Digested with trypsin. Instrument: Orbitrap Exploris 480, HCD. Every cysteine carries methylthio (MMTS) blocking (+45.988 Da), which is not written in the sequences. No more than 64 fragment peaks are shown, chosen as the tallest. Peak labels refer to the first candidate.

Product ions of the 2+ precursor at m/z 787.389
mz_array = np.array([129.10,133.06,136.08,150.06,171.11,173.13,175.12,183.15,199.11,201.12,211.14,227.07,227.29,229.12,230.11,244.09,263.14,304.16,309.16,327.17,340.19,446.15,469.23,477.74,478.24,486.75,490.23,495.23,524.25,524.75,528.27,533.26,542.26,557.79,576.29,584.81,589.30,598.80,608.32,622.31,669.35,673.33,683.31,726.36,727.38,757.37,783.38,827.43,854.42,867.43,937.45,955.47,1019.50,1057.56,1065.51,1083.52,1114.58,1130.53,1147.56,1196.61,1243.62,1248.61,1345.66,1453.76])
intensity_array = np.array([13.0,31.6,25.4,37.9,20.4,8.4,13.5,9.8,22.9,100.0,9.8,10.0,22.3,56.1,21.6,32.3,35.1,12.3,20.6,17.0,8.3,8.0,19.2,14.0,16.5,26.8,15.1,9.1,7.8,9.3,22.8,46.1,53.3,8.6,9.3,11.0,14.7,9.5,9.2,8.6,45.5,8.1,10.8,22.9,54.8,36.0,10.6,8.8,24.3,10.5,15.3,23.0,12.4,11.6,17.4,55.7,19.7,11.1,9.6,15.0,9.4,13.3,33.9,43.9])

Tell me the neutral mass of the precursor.
Subtract 1.00728 from the m/z and multiply the result by 2: 1572.763 Da.

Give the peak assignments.
ion	m/z
a2	201.12
b2	229.12
y1	150.06
y7	757.37
y2	263.14
y12	1345.66
immonium Y	136.08
int(PTQYVH)	726.36
int(GAT)	230.11
int(PTQ-H2O)	309.16
b10-NH3	1065.51
int(PTQ)	327.17
int(PTQY)	490.23
int(PTQYV)	589.30
y11	1248.61
y9	1019.50
y10-NH3	1130.53
y10	1147.56
y12++	673.33

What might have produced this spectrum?
VEPTQYVHGATQLM (99%)

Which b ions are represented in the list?
b2.

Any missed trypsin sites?
None.